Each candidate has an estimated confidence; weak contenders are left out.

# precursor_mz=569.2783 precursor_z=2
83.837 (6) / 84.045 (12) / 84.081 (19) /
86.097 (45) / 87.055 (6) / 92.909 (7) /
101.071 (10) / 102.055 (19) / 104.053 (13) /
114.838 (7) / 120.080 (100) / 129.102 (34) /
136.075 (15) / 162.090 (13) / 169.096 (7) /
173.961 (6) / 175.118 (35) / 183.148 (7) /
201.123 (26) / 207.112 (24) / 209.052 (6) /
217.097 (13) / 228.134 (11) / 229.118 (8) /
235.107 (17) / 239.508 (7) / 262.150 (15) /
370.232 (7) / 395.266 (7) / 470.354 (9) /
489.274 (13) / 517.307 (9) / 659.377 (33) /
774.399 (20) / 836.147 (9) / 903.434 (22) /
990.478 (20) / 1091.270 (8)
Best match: FSEDGINLSR
ID confidence: 99%
PTMs: none | Calculated monoisotopic mass: 1136.5462 Da | Error: -3.6 ppm | Backbone bonds with an ion: 7 of 9 | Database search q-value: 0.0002 | Protein: Acetoacetate metabolism regulatory protein AtoC (atoC, A0A0K2GCK2) | Location: 406-415 | Neutral mass: 1136.542 Da | Order taken from the database: G5-I6, N7-L8
Fragment annotation: immonium F at 120.08; immonium L/I at 86.10; y1 at 175.12; y6 at 659.38; internal-LS at 201.12; a2 at 207.11; y7 at 774.40; y9 at 990.48; immonium E at 102.06; b2 at 235.11; y2 at 262.15; y4 at 489.27; b2-H2O at 217.10; immonium E-H2O at 84.05; internal-IN at 228.13; immonium N at 87.06

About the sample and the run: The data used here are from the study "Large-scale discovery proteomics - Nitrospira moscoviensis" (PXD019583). The sample was taken from Nitrospira moscoviensis. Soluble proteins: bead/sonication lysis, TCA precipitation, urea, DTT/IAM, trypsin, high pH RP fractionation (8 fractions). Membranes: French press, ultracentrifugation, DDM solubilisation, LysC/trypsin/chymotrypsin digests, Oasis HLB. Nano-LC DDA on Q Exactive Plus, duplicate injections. The sample: run type: fraction series; strain: M-1; genome: NZ_CP011801.1; material: cells; medium: NOB mineral salts medium with nitrite; setting: membrane bioreactor, steady state; extract: soluble protein fraction, high pH reversed-phase fractionated; fraction: high pH fraction 2. The protein sample was treated with trypsin for digestion.